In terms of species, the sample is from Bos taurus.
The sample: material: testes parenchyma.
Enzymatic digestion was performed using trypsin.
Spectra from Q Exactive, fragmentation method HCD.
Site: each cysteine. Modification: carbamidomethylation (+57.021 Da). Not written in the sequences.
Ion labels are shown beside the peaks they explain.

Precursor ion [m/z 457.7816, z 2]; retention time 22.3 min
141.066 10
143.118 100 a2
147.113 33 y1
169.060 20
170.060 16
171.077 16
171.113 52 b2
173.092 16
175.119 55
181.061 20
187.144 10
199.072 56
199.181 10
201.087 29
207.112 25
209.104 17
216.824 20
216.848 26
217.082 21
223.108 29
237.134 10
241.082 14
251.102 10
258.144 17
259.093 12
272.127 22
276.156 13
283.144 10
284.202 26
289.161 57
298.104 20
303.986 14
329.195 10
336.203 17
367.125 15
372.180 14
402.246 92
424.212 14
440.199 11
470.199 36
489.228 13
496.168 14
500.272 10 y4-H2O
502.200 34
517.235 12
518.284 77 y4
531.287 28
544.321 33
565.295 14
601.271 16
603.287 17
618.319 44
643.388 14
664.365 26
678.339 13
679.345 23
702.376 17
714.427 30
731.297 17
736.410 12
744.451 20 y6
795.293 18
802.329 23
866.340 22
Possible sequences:
1. AVLIPHHK (0.40)
Neutral mass: 913.549 Da
Probably mixed in: AEAVAAVQR [z=2] - 175.12 = y1, 201.09 = b2, 402.25 = y3, 544.32 = y5, 643.39 = y6, 714.43 = y7